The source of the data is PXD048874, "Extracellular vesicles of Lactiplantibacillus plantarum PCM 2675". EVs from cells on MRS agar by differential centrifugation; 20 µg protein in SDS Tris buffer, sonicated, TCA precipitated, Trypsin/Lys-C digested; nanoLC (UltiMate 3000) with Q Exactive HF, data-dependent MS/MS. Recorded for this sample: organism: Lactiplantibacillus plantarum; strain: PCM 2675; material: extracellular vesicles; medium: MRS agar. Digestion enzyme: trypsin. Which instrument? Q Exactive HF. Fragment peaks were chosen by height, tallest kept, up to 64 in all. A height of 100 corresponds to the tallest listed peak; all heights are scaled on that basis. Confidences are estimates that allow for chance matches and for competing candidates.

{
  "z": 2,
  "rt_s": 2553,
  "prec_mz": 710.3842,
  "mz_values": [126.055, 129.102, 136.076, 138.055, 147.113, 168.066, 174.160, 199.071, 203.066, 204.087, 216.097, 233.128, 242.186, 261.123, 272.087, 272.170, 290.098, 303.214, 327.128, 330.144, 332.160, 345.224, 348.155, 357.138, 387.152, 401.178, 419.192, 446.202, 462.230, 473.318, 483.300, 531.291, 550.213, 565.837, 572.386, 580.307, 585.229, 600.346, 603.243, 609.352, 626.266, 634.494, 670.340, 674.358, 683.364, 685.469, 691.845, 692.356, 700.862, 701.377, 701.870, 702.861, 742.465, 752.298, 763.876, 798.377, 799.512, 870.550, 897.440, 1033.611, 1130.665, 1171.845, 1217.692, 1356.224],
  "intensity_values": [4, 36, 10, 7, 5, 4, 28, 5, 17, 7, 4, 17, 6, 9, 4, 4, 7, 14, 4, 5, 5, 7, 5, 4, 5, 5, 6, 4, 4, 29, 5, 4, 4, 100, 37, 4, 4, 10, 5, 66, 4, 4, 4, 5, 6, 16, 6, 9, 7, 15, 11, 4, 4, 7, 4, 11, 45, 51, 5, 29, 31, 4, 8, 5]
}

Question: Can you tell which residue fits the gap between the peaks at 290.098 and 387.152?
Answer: Observed 97.054, residue mass 97.053, matched to proline (P).

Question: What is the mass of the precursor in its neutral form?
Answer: The m/z less the proton mass (1.00728), all multiplied by 2, is 1418.754 Da.

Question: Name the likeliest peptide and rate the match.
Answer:
1. SDSPYANIVAVRK (firm, 99%)

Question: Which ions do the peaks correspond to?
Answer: y(1)-H2O (129.102), imm(Y) (136.076), y(1) (147.113), b(2) (203.066), int(PY-CO) (233.128), int(PY) (261.123), b(3)-H2O (272.087), b(3) (290.098), y(2) (303.214), int(SPY-H2O) (330.144), int(PYA) (332.160), int(SPY) (348.155), b(4) (387.152), int(SPYA) (419.192), int(PYAN) (446.202), y(4) (473.318), b(5) (550.213), y(10) 2+ (565.837), y(5) (572.386), y(11)-H2O 2+ (600.346), b(6)-H2O (603.243), y(11) 2+ (609.352), y(6) (685.469), parent-H2O 2+ (701.377), parent-NH3 2+ (701.870), y(7) (799.512), y(8) (870.550), y(9) (1033.611), y(10) (1130.665), y(11) (1217.692)

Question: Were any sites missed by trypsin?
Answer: 1 missed, following R12.